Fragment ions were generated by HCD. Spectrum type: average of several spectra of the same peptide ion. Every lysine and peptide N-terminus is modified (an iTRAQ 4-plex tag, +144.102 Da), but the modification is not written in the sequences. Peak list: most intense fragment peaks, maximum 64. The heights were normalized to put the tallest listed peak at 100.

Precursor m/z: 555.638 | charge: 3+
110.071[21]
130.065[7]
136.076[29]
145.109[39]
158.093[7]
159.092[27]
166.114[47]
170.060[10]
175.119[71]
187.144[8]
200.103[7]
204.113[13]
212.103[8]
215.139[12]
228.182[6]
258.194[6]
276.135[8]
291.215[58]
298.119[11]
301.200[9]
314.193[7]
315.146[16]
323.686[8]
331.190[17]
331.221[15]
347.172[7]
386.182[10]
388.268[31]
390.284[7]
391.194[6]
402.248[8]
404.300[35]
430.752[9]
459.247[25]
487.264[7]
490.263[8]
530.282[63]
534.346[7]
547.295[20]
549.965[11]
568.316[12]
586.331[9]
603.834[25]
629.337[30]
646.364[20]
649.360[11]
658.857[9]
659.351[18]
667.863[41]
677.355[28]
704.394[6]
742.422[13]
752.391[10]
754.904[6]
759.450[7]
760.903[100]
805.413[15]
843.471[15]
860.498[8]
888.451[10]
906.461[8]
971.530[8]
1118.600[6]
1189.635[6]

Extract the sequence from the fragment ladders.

The precursor appears at m/z 555.638 with charge 3+; its neutral mass is 1663.892 Da.

y series read C-terminus first; origin at water plus a proton (19.018):
y1 175.119: +156.101 = R
y2 331.221: +156.102 = R
y4 547.295: +216.074 = a gap consistent with C + L/I, or D + T, or E + S
y5 646.364: +99.069 = V
y6 759.450: +113.086 = L/I
y7 860.498: +101.048 = T
End of the y ladder to MH+: 804.40 = a gap that this step does not resolve

Reading from the N-terminal end, the b series starts at a proton (1.007):
b1 331.190: +330.183 = W with the terminal +144.10
b2 459.247: +128.057 = Q
b3 530.282: +71.035 = A
b4 677.355: +147.073 = F
b5 805.413: +128.058 = Q
b6 906.461: +101.048 = T

Partial sequence: WQAFQTLV{216.074}RR. L = Leu or Ile.

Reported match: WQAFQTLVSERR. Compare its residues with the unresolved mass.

SE weighs 216.075, for the gap of 216.074.
The peptide's calculated mass is 1663.892 Da.

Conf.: 0.99
Ion assignments:
y(1): 175.119
b(3): 530.282
y(2) 2+: 166.114
y(11) 2+: 667.863
tag ion: 145.109
y(5)-NH3: 629.337
b(4): 677.355
imm W: 159.092
b(2): 459.247
y(10) 2+: 603.834
y(4): 547.295
y(5): 646.364
b(1): 331.190
y(7)-NH3: 843.471
y(2): 331.221
b(5): 805.413
y(6)-NH3: 742.422
TL internal: 215.139
y(9) 2+: 568.316
p-NH3 3+: 549.965
a(4): 649.360
b(6)-H2O: 888.451
y(7) 2+: 430.752
y(11)-H2O 2+: 658.857
TL-CO internal: 187.144
y(5) 2+: 323.686
FQTL internal: 490.263
FQ internal: 276.135
y(7): 860.498
y(8)-NH3: 971.530
b(6): 906.461
QA internal: 200.103
y(1)-NH3: 158.093
QAF internal: 347.172
y(2)-NH3: 314.193
y(6): 759.450
y(10)-NH3: 1189.635